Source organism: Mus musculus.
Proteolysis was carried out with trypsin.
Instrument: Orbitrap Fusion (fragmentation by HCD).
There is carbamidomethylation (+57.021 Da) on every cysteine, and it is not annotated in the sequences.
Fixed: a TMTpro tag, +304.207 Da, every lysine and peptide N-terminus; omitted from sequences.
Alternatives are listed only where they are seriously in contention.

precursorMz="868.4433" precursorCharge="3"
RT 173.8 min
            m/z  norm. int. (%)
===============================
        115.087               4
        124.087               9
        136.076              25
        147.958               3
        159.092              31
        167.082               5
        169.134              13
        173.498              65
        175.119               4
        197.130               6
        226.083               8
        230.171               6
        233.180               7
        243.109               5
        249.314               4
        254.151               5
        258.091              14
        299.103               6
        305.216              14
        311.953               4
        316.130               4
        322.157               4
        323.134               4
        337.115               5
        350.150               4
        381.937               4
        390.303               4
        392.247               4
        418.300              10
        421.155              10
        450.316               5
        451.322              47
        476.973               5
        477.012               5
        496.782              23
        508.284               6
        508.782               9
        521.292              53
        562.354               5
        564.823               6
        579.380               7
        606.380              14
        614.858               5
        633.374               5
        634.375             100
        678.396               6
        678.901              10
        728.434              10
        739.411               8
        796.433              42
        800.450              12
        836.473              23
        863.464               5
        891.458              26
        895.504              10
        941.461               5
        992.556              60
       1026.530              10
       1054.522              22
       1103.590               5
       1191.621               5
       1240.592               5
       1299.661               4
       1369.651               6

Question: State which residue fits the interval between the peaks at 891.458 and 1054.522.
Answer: Spacing 163.064 -> tyrosine (Y), residue mass 163.063.

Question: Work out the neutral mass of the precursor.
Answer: Subtract 1.00728 from the m/z and multiply the result by 3: 2602.308 Da.

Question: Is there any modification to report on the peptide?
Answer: No modifications to list.

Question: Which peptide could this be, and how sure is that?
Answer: SEIPCYWENQPVGCQK
Confidence in the match: probable, 90%
Other contenders: nothing close

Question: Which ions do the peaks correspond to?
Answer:
mz,ion
136.076,immonium Y
159.092,immonium W
169.134,internal PV-CO
197.130,internal PV
243.109,internal NQ
254.151,internal PVG
258.091,internal PC
305.216,cleaved tag
316.130,internal WE
322.157,internal YW-CO
350.150,internal YW
392.247,b1
421.155,internal PCY
451.322,y1
496.782,y6²⁺
521.292,b2
562.354,y2-NH3
579.380,y2
606.380,a3
634.375,b3
739.411,y3
796.433,y4
863.464,a5
891.458,b5
895.504,y5
992.556,y6
1026.530,a6
1054.522,b6
1103.590,y7-NH3
1240.592,b7
1369.651,b8

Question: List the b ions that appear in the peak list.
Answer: b1, b2, b3, b5, b6, b7 and b8.

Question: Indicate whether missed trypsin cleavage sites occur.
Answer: Zero missed sites.

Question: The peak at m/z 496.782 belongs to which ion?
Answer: For m/z 496.782, the assignment is y6²⁺: the last 6 residues (PVGCQK), charge 2+.